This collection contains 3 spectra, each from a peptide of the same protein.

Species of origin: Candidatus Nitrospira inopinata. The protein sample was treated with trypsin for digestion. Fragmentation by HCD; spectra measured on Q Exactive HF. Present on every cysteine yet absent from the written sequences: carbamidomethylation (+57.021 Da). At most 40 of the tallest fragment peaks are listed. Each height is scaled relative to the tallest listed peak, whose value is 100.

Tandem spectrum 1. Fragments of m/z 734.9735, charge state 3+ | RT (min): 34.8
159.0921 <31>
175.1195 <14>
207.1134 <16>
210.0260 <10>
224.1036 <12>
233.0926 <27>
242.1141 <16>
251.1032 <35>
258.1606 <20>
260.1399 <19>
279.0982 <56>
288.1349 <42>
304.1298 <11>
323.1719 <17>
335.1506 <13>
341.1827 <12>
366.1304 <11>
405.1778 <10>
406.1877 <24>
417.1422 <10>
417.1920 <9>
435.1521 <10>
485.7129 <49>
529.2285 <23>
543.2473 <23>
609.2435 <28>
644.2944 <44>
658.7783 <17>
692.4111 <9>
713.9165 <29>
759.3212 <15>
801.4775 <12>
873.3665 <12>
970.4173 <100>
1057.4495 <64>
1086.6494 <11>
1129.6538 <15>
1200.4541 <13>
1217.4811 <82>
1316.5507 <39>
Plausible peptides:
1) YDSSFTWVCSPNDTHACR, 99%
Matched peaks: y8 at 970.42, y10 at 1217.48, y9 at 1057.45, b2 at 279.10, y8^2+ at 485.71, y5 at 644.29, int(TW) at 288.13, y11 at 1316.55, a2 at 251.10, immonium W at 159.09, y10^2+ at 609.24, y3 at 406.19, y9^2+ at 529.23, y4 at 543.25, int(TW-CO) at 260.14, y11^2+ at 658.78, y6 at 759.32, y1 at 175.12, y10-NH3 at 1200.45, y2 at 335.15, y7 at 873.37, b3 at 366.13, b4-H2O at 435.15

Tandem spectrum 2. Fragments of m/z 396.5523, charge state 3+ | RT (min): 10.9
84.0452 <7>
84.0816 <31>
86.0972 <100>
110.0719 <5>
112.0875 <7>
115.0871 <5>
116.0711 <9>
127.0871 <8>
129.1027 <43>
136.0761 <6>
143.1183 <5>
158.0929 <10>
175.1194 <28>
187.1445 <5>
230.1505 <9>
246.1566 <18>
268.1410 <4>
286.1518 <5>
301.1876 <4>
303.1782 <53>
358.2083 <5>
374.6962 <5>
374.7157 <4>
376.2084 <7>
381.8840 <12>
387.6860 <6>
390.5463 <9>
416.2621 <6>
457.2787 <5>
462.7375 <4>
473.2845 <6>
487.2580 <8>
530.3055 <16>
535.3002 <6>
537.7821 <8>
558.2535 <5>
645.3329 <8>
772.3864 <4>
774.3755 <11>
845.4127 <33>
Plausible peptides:
1) ITKAEDGGIGAR, 99%
Matched peaks: immonium L/I at 86.10, y3 at 303.18, y9 at 845.41, immonium K-NH3 at 84.08, y1 at 175.12, y2 at 246.16, y6 at 530.31, y8 at 774.38, y1-NH3 at 158.09, int(TK) at 230.15, precursor-H2O^3+ at 390.55, y10^2+ at 487.26, y11^2+ at 537.78, y7 at 645.33, immonium R-NH3 at 112.09, immonium E-H2O at 84.05, y5 at 473.28, y4 at 416.26, a2 at 187.14, y3-NH3 at 286.15, int(TKA) at 301.19, b8 at 772.39

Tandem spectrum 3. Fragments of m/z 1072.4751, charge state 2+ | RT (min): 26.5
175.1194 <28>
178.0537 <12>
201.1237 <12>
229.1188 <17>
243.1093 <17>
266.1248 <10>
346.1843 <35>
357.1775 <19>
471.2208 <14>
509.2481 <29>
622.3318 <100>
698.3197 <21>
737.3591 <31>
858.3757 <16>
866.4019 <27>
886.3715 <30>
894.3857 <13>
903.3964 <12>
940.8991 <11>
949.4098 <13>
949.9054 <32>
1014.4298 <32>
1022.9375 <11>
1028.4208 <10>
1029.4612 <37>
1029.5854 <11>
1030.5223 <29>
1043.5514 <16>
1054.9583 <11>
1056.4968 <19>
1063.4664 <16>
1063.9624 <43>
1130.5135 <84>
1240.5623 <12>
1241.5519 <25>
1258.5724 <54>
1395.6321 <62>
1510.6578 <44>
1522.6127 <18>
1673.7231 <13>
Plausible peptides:
1) VEQNYDHQTYEDLYGNR, 99%
Matched peaks: y5 at 622.33, y9 at 1130.51, y11 at 1395.63, y10 at 1258.57, y12 at 1510.66, precursor-NH3^2+ at 1063.96, y8 at 1029.46, y3 at 346.18, y15-NH3^2+ at 949.91, b8 at 1014.43, y6 at 737.36, b7 at 886.37, y4 at 509.25, y1 at 175.12, y7 at 866.40, y10-NH3 at 1241.55, y11^2+ at 698.32, b3 at 357.18, b12 at 1522.61, int(QN) at 243.11, b2 at 229.12, a7 at 858.38, precursor-H2O^2+ at 1063.47, b4 at 471.22, y15-H2O^2+ at 949.41, y14^2+ at 894.39, y13 at 1673.72, a2 at 201.12, y10-H2O at 1240.56, y16^2+ at 1022.94, int(HQ) at 266.12

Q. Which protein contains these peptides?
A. Nitrite oxidoreductase, alpha subunit (nxrA, A0A0S4KRS1).

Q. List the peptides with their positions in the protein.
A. YDSSFTWVCSPNDTHACR (59-76), VEQNYDHQTYEDLYGNR (89-105), ITKAEDGGIGAR (1102-1113).

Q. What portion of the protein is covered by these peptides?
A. 4% (47 of 1145 residues).